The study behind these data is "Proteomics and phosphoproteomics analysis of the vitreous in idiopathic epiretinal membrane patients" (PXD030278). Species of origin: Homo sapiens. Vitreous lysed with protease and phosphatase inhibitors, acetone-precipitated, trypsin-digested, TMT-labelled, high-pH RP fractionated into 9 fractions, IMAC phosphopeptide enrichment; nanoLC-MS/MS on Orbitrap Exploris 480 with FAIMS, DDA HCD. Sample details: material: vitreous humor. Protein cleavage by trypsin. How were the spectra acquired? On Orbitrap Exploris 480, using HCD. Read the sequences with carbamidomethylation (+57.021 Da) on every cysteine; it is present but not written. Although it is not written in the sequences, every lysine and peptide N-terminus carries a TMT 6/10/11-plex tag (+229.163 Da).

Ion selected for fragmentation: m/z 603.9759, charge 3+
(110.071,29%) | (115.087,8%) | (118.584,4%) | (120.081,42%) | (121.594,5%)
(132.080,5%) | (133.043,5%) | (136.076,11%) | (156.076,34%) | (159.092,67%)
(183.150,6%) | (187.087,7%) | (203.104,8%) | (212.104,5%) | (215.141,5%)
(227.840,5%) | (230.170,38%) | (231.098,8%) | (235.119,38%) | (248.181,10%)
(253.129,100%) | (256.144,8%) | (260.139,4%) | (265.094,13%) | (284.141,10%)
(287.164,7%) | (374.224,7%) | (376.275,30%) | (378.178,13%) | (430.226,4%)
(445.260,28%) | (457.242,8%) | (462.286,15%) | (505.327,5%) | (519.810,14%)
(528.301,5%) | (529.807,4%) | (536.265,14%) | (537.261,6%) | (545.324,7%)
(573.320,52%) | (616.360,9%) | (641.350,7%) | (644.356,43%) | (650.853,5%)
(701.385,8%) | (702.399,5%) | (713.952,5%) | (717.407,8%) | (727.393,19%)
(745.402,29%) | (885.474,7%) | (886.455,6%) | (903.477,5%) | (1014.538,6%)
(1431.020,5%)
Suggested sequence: SGAQATWTELPWPH
Conf.: 99%
Modified residues: only the fixed ones; Formula: C81[13C]4H121N20[15N]O23; Monoisotopic mass: 1808.9049 Da; Precursor error: +0.6 ppm; Intensity explained: 64%; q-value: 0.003; Species: Homo sapiens; Termini: one end was not made by the enzyme
Identified fragments: {"y1 +H": 156.08, "y2 +P": 253.13, "y4 +PW": 536.27, "b2 +SG": 374.22, "b3 +A": 445.26, "b4 +Q": 573.32, "b5 +A": 644.36, "b6 +T": 745.40, "y2-H2O": 235.12, "b6-H2O": 727.39, "a4": 545.32, "a5": 616.36, "a6": 717.41, "internal-TE-CO": 203.10, "internal-TE": 231.10, "internal-PW-CO": 256.14, "internal-PW": 284.14, "H immonium": 110.07, "W immonium": 159.09, "intact tag": 230.17}